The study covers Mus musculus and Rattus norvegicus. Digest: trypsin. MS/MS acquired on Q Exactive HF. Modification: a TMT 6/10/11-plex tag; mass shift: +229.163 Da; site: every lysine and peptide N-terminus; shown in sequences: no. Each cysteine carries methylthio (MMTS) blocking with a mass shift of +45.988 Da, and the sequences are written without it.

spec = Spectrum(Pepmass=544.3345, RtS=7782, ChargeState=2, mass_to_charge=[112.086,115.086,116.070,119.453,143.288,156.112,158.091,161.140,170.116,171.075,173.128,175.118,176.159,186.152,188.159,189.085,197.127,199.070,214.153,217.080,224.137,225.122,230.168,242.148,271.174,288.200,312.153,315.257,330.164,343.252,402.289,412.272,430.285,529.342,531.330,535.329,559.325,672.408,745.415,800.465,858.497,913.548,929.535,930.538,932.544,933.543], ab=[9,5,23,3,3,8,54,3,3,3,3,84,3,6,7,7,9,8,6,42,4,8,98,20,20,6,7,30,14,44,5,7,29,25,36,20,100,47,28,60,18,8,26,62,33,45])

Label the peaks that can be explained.
175.118 y1+ | 288.200 y2+ | 529.342 y4+ | 745.415 y6+ | 343.252 b1+ | 430.285 b2+ | 559.325 b3+ | 672.408 b4+ | 800.465 b5+ | 913.548 b6+ | 158.091 y1-NH3+ | 271.174 y2-NH3+ | 412.272 b2-H2O+ | 315.257 a1+ | 402.289 a2+ | 531.330 a3+ | 535.329 parent-H2O++ | 189.085 int. SE-CO | 199.070 int. SE-H2O | 214.153 int. LQ-CO | 217.080 int. SE | 242.148 int. LQ | 312.153 int. SEL-H2O | 330.164 int. SEL | 112.086 imm. R-NH3 | 230.168 cleaved tag

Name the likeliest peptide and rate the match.
LSELQLR 99%

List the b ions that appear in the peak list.
b1, b2, b3, b4, b5 and b6.

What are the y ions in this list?
y1, y2, y4 and y6.

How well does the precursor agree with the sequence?
That is an error of -5.1 ppm, since the calculated m/z is 544.3373.